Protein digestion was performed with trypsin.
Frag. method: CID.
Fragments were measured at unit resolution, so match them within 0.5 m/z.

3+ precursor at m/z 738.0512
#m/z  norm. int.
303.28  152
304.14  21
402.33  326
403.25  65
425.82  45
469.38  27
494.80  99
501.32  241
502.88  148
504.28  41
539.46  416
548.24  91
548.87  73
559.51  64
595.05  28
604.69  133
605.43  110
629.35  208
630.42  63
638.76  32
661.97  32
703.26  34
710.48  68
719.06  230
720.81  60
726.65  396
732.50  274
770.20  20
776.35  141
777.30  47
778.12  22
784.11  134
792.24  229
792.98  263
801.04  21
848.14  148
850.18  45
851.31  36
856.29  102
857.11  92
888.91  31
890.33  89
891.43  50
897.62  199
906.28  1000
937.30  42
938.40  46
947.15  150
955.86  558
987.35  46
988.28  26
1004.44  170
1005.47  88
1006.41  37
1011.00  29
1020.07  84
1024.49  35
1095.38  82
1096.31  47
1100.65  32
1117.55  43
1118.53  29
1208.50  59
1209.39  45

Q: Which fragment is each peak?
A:
ion	m/z
y2 +QR	303.28
y3 +V	402.33
y4 +V	501.32
y5 +Q	629.35
y6 +F	776.35
y7 +N	890.33
y8 +N	1004.44
y8++	502.88
y9 +L	1117.55
y9++	559.51
y10++ +A	595.05
b4	703.26
b7 +FSS	1024.49
b8 +A	1095.38
b8++	548.24
b9 +L	1208.50
b9++	604.69
b10++ +N	661.97
b11++ +N	719.06
b12++ +F	792.24
b13++ +Q	856.29
b14++ +V	906.28
b15++ +V	955.86
b8-H2O++	539.46
y3 M+1	403.25
y5 M+1	630.42
y6 M+1	777.30
y7 M+1	891.43
y8 M+1	1005.47
b8 M+1	1096.31
y9 M+1	1118.53
b9 M+1	1209.39

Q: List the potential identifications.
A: [+229.1629]-LMNDFSSALNNFQVVQR, 0.99

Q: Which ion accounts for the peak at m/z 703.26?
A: It is b4 at m/z 703.26: the first 4 residues (LMND), charge 1+.

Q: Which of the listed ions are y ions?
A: y2, y3, y4, y5, y6, y7, y8, y9 and y10.